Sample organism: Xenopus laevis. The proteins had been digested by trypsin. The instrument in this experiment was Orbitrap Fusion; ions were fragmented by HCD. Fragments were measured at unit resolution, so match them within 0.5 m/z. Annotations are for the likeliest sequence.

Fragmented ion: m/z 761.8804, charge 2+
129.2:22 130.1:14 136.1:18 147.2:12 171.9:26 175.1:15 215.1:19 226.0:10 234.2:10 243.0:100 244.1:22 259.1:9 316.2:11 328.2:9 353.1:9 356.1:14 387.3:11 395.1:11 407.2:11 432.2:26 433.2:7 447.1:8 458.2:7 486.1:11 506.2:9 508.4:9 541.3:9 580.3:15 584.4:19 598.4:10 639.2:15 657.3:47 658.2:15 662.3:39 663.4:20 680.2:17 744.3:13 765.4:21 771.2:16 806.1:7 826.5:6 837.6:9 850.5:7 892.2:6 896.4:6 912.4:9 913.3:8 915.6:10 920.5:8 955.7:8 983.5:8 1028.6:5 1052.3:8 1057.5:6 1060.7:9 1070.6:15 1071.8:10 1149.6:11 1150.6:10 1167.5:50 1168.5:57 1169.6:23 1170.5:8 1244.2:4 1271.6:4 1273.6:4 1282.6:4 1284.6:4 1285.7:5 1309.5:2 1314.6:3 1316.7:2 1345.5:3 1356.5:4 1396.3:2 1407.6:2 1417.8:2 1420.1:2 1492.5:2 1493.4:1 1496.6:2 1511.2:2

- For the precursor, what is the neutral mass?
  1521.746 Da = 2 × (m/z − 1.00728).

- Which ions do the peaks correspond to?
  147.2: y1; 407.2: y3; 662.3: y6; 983.5: y9; 1070.6: y10; 1167.5: y11; 584.4: y11++; 171.9: b2; 243.0: b3; 356.1: b4; 1149.6: y11-H2O; 226.0: b3-NH3; 580.3: b7-NH3; 215.1: a3; 328.2: a4; 136.1: immonium Y; 663.4: y6 isotope; 1150.6: y11-H2O isotope

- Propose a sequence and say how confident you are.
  {"NGAIPSGYTPGTPYK": "99%"}

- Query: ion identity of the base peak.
  m/z 243.0 corresponds to b3, i.e. the first 3 residues (NGA), charge 1+.

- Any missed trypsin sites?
  The peptide contains none.